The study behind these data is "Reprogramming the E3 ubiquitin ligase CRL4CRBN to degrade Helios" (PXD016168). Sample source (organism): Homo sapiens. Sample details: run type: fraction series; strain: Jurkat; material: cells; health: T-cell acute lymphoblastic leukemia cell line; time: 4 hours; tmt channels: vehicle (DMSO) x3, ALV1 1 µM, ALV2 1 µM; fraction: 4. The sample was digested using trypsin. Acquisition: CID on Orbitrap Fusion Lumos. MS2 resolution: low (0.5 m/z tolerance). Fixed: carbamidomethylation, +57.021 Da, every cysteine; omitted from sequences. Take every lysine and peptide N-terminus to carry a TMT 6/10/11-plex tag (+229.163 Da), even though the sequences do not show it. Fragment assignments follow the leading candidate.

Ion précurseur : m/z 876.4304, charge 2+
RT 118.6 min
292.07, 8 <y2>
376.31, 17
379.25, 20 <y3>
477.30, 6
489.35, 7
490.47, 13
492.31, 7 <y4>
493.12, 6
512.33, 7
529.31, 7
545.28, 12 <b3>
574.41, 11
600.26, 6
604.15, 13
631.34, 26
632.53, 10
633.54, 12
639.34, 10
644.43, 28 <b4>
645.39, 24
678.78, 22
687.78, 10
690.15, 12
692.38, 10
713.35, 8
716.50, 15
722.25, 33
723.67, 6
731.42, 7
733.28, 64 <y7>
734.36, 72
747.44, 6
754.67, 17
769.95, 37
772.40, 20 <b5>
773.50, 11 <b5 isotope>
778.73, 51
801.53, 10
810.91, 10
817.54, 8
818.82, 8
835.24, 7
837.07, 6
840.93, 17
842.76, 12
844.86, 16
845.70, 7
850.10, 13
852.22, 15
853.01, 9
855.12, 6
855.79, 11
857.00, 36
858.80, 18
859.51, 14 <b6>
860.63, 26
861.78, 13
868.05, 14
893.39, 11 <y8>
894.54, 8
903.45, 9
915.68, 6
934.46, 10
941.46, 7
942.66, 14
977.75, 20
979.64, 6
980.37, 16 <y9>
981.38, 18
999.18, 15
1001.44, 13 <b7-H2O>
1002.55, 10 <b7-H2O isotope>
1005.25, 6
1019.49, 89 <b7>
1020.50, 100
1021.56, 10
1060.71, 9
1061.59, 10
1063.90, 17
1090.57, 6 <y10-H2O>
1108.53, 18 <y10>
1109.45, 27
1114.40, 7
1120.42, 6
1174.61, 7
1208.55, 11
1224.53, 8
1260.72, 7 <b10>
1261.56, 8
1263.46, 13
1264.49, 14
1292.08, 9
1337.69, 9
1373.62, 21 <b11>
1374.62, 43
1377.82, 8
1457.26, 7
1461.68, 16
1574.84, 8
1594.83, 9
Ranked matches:
1) DSLVQSCPGSLSLC 99%
Modified residues: only the fixed ones
Precursor mass error: +1.7 ppm
Share of listed intensity explained: 24%
Bonds covered: 8 of 13
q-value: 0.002
Source protein: Serine/arginine repetitive matrix protein 2 (SRRM2, Q9UQ35)
Precursor neutral mass: 1750.846 Da
Residues the ladder does not order: D1-L3, P8-S10, L13-C14